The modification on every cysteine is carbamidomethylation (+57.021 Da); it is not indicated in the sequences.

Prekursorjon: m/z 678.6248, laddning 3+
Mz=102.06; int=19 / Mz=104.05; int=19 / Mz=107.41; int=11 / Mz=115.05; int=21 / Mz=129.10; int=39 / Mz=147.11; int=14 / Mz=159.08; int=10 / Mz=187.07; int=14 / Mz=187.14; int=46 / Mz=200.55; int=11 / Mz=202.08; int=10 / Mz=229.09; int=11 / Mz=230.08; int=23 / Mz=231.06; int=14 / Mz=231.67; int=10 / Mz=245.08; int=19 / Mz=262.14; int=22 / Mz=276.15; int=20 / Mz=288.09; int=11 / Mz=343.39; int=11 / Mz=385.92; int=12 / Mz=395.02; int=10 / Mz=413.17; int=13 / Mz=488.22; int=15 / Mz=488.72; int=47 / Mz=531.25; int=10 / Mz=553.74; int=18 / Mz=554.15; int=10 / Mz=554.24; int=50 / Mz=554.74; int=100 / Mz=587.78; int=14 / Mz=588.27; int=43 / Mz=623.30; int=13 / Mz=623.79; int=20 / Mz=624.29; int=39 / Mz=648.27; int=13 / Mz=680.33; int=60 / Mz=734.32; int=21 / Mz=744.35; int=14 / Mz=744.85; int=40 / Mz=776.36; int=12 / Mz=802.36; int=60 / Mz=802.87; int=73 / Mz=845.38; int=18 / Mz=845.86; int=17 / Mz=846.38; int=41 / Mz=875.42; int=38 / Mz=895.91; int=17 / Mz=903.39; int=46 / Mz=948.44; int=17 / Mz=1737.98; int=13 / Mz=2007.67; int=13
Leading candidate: GGNDSDELANGEVGGDRN[Deamidated]EK
Reliability: very high
Modified residues: deamidation on N18
Elemental formula: C78H124N26O38
Calculated monoisotopic mass: 2032.8570 Da
Precursor mass error: -2.2 ppm
Cleavages seen: 13 of 19
Protein match: Transport and Golgi organization protein 1 homolog (MIA3, Q5JRA6)
Position in protein: 1427-1446
Taxon: Homo sapiens
Precursor neutral mass: 2032.853 Da
Residues whose order the peaks leave open: G11-E12, G14-N18
Assignments: {"imm E": 102.06, "b2": 115.05, "y1-H2O": 129.10, "y1": 147.11, "b3": 229.09, "int(GGD)": 230.08, "y2": 276.15, "y10++": 531.25, "y11++": 588.27, "y12++": 623.79, "y13++": 680.33, "y14++": 744.85, "y7": 776.36, "y15++": 802.36, "y15++ isotope": 802.87, "y16++": 845.86, "y8": 875.42, "y17++": 903.39}

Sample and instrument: The material is from Homo sapiens. Experimental condition: method: Q Exactive, LC-MS/MS. Cleaved with trypsin. Precursors were fragmented using HCD.